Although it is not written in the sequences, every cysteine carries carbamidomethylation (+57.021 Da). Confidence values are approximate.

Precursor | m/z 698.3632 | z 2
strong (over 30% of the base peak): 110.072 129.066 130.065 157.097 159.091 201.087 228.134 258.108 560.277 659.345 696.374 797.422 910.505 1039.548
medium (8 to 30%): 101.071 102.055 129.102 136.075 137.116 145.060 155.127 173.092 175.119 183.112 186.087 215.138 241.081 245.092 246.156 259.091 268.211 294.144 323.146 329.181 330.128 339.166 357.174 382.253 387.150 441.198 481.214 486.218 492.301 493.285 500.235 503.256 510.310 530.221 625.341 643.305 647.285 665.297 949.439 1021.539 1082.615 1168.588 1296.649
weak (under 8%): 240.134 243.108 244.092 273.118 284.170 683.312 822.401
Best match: VGAEELTADQNLK[Label:13C(6)15N(2)] (confident, 99%)
Chemical formula: C52[13C]6H98N14[15N]2O23
Calculated mass: 1394.7133 Da
Precursor mass error: -1.0 ppm
Share of listed intensity explained: 62%
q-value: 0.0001
Organism: Homo sapiens
Precursor neutral mass: 1394.712 Da
Stretches of unproven order: none
Peak labels: 101.07: Q immonium; 102.06: E immonium; 129.07: internal-GA; 129.10: a2; 137.12: y1-H2O; 155.13: y1; 157.10: b2; 173.09: internal-TA; 201.09: internal-AE; 215.14: internal-LT; 228.13: b3; 241.08: internal-EE-H2O; 243.11: internal-QN; 244.09: internal-DQ; 258.11: internal-GAE; 259.09: internal-EE; 268.21: y2; 329.18: a4; 330.13: internal-AEE; 339.17: b4-H2O; 357.17: b4; 382.25: y3; 387.15: internal-GAEE; 486.22: b5; 492.30: y4-H2O; 493.29: y4-NH3; 510.31: y4; 625.34: y5; 696.37: y6; 797.42: y7; 910.51: y8; 1021.54: y9-H2O; 1039.55: y9; 1168.59: y10; 1296.65: y12

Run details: Species: Homo sapiens. The enzyme used for digestion was trypsin. Fragmentation was carried out by HCD, with Q Exactive as the instrument.